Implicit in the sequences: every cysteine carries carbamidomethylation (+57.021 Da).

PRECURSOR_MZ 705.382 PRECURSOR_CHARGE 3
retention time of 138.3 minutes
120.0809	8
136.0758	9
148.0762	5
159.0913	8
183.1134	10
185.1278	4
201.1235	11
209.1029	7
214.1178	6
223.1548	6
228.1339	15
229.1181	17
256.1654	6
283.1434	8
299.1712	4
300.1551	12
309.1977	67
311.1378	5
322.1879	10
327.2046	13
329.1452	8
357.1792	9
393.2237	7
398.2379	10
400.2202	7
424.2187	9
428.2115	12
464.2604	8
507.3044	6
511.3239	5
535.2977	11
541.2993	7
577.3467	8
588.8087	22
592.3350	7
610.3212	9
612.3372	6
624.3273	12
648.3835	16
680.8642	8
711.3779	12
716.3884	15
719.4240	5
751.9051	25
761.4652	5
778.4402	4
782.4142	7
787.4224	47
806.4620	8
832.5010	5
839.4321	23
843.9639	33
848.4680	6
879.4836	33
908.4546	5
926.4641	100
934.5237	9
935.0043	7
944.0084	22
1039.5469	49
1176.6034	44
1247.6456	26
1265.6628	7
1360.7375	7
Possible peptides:
1) GAVEALAAALAHISGATSVDQR[Label:13C(6)] [99%]
Mods: a heavy SILAC label on R22; Molecular formula: C83[13C]6H150N28O31; Backbone bonds with an ion: 17 of 21; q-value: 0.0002; Protein match: Nucleolar RNA helicase 2 (DDX21, Q9NR30); Position in protein: 606-627; Taxon: Homo sapiens
Fragment annotation: 926.4641 = y9, 309.1977 = y2, 1039.5469 = y10, 787.4224 = y16++, 1176.6034 = y11, 843.9639 = y17++, 879.4836 = y18++, 1247.6456 = y12, 751.9051 = y15++, 839.4321 = y8, 944.0084 = y19++, 588.8087 = y11++, 229.1181 = int(VE), 228.1339 = b3, 716.3884 = y14++, 327.2046 = int(ALAA), 711.3779 = y6, 624.3273 = y12++, 428.2115 = b5, 300.1551 = int(AVE), 201.1235 = int(IS), 183.1134 = int(IS-H2O), 322.1879 = int(LAH), 610.3212 = y5, 424.2187 = y3, 357.1792 = b4, 680.8642 = y13++, 782.4142 = y7, 1360.7375 = y13, 541.2993 = b6, 400.2202 = a5, 393.2237 = int(ALAH), 935.0043 = y19-H2O++, 209.1029 = int(AH), 256.1654 = int(ALA), 612.3372 = b7, 214.1178 = int(AAA), 908.4546 = y9-H2O, 185.1278 = int(AL)

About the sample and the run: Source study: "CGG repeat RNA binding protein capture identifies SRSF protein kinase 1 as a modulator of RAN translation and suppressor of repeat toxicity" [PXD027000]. Material from Homo sapiens was analysed. Proteins were proteolysed with trypsin. The spectra come from Orbitrap Fusion, and fragmentation was by HCD.